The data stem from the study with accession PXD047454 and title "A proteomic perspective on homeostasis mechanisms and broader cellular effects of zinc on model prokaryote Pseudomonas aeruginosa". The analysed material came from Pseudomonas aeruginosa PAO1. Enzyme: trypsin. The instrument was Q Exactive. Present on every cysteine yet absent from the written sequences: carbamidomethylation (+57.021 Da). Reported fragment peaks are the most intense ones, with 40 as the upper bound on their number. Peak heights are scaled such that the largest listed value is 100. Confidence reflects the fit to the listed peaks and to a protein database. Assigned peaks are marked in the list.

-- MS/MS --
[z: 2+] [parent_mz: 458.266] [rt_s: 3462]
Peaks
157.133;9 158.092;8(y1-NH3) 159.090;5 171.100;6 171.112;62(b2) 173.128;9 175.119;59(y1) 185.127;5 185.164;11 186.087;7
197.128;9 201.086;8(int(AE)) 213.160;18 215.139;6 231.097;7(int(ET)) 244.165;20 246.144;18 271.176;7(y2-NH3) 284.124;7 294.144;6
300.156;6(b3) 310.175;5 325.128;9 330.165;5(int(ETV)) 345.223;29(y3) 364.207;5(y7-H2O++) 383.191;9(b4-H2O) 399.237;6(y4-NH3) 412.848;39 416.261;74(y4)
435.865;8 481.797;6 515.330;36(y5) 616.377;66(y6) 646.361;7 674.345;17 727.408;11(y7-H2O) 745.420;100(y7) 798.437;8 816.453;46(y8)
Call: VAETVAGLR - 99%
Mods: none
Monoisotopic mass: 914.5185 Da
Intensity explained: 70%
Source protein: Isocitrate dehydrogenase kinase/phosphatase (aceK, Q9I3W8)
Taxon: Pseudomonas aeruginosa
Order not fixed by the main ion series: G7-L8